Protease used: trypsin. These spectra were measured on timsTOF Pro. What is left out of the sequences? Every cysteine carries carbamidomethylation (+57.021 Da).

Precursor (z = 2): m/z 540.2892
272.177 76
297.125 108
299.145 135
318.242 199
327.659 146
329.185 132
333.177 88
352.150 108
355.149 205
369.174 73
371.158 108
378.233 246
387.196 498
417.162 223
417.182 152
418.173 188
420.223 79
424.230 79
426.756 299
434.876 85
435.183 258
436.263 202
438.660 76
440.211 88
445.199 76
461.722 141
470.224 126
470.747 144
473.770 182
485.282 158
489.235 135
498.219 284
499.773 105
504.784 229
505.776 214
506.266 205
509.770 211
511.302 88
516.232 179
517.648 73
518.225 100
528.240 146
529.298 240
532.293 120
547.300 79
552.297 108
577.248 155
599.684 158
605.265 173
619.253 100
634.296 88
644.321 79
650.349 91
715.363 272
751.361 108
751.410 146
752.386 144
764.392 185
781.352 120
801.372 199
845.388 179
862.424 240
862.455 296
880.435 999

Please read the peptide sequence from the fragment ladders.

Converting the precursor at m/z 540.2892 (2+) to neutral mass gives 1078.564 Da.

The y-ion series, read from the C-terminus, with a start of 19.018 (water plus a proton):
y? 436.263: +417.245 = a stretch that the mass alone does not identify
y? 650.349: +214.086 = perhaps D + V (order unknown)
y? 751.410: +101.061 = T
y? 880.435: +129.025 = E
Between the last y ion and the whole peptide (MH+): 199.14 = perhaps A + K (order unknown)

b series, reading in from the N-terminus, initial value a proton (1.007):
b? 329.185: +328.178 = a stretch that the mass alone does not identify
b? 529.298: +200.113 = perhaps L/I + S, or T + V (order unknown)
b? 644.321: +115.023 = D
b? 715.363: +71.042 = A
b? 862.424: +147.061 = F
Interval from the last b ion to the full peptide (MH+ less H2O): 199.14 = perhaps A + K (order unknown)

b 529.298 plus y 650.349 differs from the neutral mass plus two protons by 99.07 = V

So far the sequence reads <gap 199.14>ETVDAF<gap 199.14>, with masses in place of the unread parts.

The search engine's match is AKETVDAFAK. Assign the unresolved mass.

199.14 Da is AK, whose residues add up to 199.132.
199.14 Da is AK, whose residues add up to 199.132.
Whole peptide: calculated 1078.566 Da, measured 1078.564.

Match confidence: 99%
Explained peaks: y(4) (436.26), y(6) (650.35), y(7) (751.41), y(8) (880.44), b(3) (329.19), b(5) (529.30), b(6) (644.32), b(7) (715.36), b(8) (862.42), b(8)-NH3 (845.39)